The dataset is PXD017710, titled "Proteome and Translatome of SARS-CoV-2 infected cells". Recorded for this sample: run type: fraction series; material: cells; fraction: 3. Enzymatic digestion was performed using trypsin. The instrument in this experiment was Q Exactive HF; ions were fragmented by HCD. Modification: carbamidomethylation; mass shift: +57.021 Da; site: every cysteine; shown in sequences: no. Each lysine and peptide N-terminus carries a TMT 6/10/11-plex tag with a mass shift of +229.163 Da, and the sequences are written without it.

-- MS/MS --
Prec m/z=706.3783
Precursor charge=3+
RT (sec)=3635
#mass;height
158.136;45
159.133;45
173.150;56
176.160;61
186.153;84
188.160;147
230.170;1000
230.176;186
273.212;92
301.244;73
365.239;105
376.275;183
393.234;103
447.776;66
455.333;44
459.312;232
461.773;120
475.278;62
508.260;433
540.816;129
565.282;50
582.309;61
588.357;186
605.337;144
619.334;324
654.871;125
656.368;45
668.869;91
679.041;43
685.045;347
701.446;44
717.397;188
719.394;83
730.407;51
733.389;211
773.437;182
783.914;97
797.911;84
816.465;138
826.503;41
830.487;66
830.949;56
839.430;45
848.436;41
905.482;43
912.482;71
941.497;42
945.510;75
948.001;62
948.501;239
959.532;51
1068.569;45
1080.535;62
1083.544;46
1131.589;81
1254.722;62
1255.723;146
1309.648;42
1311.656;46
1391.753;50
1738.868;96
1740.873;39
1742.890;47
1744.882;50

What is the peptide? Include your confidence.
YDGKWEVEEM(ox)K (99%)

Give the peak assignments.
mz,ion
230.170,whole tag
365.239,a1+
376.275,y1+
393.234,b1+
459.312,y2-CH4SO+
461.773,b4++
508.260,b2+
565.282,b3+
588.357,y3-CH4SO+
619.334,b6++
668.869,b7++
685.045,precursor-CH4SO+++
717.397,y4-CH4SO+
730.407,int(GKWE)
733.389,b8++
797.911,b9++
816.465,y5-CH4SO+
945.510,y6-CH4SO+
1131.589,y7-CH4SO+

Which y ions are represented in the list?
y1.

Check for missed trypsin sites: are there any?
After K4; 1 in total.